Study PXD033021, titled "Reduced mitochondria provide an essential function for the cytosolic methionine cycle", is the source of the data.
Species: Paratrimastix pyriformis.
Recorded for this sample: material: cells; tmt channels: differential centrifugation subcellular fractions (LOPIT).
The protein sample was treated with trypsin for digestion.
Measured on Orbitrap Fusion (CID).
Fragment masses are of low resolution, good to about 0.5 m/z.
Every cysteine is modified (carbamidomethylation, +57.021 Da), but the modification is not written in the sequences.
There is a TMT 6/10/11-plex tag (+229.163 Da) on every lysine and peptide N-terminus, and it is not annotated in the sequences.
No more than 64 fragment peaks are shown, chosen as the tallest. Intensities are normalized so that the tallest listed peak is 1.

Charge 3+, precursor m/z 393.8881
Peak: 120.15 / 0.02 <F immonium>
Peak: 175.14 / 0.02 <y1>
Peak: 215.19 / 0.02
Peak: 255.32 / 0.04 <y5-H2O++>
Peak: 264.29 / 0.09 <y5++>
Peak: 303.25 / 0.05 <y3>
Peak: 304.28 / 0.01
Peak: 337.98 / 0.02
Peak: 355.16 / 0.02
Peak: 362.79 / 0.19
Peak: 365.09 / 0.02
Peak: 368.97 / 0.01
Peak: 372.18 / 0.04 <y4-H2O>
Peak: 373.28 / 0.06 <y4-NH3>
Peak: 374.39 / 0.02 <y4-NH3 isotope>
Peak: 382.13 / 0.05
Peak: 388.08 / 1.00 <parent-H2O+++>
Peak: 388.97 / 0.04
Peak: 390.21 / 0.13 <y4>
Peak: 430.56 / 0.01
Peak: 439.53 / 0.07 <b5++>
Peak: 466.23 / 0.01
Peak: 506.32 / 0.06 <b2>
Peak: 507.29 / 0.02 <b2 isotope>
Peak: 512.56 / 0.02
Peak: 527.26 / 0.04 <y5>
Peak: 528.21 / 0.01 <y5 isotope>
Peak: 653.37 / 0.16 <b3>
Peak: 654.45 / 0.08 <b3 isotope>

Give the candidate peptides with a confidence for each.
YLFHSAGR
Estimated probability: 99%

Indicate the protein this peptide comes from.
tRNA pseudouridine(55) synthase (PAPYR_1511, A0ABQ8UVR5), residues 580 to 587.

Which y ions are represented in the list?
y1, y3, y4 and y5.

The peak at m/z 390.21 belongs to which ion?
What appears at m/z 390.21 is y4, namely the last 4 residues (SAGR), charge 1+.